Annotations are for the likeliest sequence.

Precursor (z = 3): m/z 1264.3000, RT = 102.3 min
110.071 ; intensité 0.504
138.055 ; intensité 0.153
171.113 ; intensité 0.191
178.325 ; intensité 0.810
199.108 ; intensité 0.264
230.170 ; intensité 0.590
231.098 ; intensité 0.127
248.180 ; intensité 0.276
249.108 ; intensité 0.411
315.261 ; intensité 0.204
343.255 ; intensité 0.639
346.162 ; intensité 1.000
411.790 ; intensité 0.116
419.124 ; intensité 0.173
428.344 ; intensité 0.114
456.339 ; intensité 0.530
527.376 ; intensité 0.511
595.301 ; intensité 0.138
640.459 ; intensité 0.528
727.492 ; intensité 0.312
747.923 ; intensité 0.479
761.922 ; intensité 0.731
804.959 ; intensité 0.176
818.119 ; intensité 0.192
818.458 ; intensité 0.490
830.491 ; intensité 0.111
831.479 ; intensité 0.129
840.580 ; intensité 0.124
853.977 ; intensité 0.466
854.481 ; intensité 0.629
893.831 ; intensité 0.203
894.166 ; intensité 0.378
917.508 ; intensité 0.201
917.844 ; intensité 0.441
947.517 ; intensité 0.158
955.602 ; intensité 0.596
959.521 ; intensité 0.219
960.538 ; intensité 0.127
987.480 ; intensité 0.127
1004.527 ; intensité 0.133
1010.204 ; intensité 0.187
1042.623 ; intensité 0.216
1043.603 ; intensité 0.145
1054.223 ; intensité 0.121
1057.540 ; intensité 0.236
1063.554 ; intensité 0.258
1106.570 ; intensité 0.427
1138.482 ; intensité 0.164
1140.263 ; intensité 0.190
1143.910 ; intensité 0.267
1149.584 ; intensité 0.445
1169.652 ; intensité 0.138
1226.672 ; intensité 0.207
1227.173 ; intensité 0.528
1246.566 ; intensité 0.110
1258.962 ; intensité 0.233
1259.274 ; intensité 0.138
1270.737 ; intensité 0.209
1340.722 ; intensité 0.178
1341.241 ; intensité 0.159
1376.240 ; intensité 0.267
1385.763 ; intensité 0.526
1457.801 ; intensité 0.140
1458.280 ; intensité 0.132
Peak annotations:
ion	m/z
y2 +TE	249.108
y3 +P	346.162
b1 +(+229.16)-L	343.255
b2 +I	456.339
b3 +A	527.376
b4 +L	640.459
b5 +S	727.492
b6 +I	840.580
b7 +D	955.602
b8 +S	1042.623
b10 +VE	1270.737
b11 +D	1385.763
b12^2 +H	761.922
b13^2 +L	818.458
b14^2 +A	853.977
b18^2	1226.672
y2-H2O	231.098
a1	315.261
a2	428.344
int(PT-CO)	171.113
int(PT)	199.108
int(C(+57.02)EE)	419.124
H immonium	110.071
tag ion	230.170
b14^2 iso1	854.481
b18^2 iso1	1227.173
Interpretation: (+229.16)-LIALSIDSVEDHLAWSK(+229.16)DINAYNC(+57.02)EEPTE (confidence 0.99)
Precursor mass error: -0.8 ppm | Share of listed intensity explained: 56% | Source protein: Peroxiredoxin-6 (PRDX6, P30041) | Species: Homo sapiens | Observed mass: 3789.878 Da | Specificity: one end was not made by the enzyme | Stretches of unproven order: V9-E10, W15-D18, I19-E26, T28-E29

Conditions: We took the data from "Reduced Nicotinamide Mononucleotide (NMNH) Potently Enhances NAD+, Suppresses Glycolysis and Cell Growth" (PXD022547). Source organism: Homo sapiens. The sample: material: cultured cells. Peptides were generated by digestion with trypsin. Instrument = Orbitrap Fusion Lumos; fragmentation = HCD.